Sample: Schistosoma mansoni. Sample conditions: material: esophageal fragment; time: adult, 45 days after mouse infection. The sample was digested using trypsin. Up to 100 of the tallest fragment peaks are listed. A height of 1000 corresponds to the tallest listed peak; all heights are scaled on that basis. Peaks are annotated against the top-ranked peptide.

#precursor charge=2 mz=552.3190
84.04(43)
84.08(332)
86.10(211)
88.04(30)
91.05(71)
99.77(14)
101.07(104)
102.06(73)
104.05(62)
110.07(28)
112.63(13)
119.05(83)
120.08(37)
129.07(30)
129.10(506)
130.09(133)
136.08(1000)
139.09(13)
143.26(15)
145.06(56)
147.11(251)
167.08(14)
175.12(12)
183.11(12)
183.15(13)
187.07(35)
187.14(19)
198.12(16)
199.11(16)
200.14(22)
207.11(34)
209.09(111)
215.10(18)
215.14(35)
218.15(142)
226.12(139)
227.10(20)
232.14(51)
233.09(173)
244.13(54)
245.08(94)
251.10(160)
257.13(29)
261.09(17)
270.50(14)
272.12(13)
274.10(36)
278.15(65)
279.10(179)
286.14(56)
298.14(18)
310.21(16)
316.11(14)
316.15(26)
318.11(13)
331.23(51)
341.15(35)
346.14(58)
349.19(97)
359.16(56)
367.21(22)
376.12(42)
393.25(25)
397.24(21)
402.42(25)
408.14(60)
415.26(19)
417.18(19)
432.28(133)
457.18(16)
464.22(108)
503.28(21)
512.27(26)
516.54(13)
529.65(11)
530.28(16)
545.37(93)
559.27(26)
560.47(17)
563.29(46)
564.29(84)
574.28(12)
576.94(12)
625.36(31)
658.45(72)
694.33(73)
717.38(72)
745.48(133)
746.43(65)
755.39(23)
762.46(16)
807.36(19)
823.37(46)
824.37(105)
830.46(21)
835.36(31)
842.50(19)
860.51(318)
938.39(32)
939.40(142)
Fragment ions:
ion	m/z
y(1)	147.11
y(2)	218.15
y(3)	331.23
y(4)	432.28
y(5)	545.37
y(6)	658.45
y(7)	745.48
y(8)	860.51
b(2)	244.13
b(3)	359.16
b(5)	559.27
y(1)-H2O	129.10
y(1)-NH3	130.09
y(2)-H2O	200.14
y(4)-NH3	415.26
y(8)-H2O	842.50
b(2)-H2O	226.12
b(2)-NH3	227.10
b(3)-H2O	341.15
b(7)-H2O	755.39
a(1)	88.04
int(DSL-H2O)	298.14
int(DSL)	316.15
immonium K-NH3	84.08
immonium L/I	86.10
Best candidate: DKDSLITLAK - high, 99%
Mods: none | Molecular formula: C48H86N12O17 | Share of listed intensity explained: 40% | Bonds covered: 8 of 9 | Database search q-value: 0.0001 | Protein match: 14-3-3 protein, putative (G4LWW0) | Position in protein: 14-23 | Species: Schistosoma mansoni | Observed mass: 1102.623 Da | Order not fixed by the main ion series: D1-K2
Another precursor seems to contribute: YDEMVDAMK [z=2] - y(2) 278.15, b(2) 279.10, y(3) 349.19, b(3) 408.14, y(4) 464.22, y(5) 563.29, y(6) 694.33, y(7) 823.37, y(8) 938.39